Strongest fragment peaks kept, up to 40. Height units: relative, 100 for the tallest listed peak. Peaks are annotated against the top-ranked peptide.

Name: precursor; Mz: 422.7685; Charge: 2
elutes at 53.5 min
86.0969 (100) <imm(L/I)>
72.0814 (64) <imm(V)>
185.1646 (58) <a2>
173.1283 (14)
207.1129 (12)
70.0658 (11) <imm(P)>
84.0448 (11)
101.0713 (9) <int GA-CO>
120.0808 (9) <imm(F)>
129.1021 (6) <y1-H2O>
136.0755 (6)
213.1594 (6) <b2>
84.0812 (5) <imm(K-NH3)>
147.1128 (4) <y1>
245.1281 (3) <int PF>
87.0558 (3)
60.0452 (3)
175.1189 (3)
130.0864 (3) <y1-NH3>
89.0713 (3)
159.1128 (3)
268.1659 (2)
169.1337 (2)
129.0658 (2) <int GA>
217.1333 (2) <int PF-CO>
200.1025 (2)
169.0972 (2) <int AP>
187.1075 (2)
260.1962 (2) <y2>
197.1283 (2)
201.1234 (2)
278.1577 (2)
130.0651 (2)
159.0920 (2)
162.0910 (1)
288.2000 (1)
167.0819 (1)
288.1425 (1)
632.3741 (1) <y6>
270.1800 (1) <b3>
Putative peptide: LVGAPFIK (confidence 55%); alternatively IVGAPFIK (confidence 25%)
Neutral mass: 843.522 Da

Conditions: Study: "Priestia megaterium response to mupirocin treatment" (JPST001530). organism=Priestia megaterium NBRC 15308 = ATCC 14581. The study examines the expression of two isoleucyl-tRNA synthetase genes (ileS1, constitutive; ileS2, stress-induced and conferring mupirocin resistance) in Priestia megaterium. Cells were grown under control conditions and with mupirocin, and their proteomes were analysed. Proteomic analysis of Priestia megaterium cells on a Q Exactive mass spectrometer. The sample: strain: NBRC 15308 (ATCC 14581). The proteins were cleaved with trypsin. The instrument used was Q Exactive.